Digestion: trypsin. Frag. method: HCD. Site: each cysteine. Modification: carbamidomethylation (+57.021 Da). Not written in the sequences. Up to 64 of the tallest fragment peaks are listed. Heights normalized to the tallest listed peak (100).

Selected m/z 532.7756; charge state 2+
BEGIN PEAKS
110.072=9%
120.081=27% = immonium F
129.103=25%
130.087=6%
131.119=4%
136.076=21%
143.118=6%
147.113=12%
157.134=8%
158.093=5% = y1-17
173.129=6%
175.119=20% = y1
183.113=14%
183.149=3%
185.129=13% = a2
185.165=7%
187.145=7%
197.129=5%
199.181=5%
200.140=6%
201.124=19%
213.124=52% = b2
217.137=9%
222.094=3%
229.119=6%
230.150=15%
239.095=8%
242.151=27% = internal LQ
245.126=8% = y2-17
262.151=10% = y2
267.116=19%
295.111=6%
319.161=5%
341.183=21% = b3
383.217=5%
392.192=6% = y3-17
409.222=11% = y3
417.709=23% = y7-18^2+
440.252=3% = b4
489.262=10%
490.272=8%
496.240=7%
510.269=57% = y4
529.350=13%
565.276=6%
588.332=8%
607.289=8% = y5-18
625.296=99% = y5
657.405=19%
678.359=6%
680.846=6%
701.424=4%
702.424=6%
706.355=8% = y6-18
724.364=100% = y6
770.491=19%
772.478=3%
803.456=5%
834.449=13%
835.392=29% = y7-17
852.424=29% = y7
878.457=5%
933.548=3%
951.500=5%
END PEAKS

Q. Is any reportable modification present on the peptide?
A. Yes. Mods: acetylation on the N-terminus.

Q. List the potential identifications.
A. [Acetyl]-GLQVDTFSR (99%)

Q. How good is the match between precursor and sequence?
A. Against the calculated m/z of 532.7722, the error is +6.4 ppm.

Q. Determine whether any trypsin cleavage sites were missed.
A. It has none.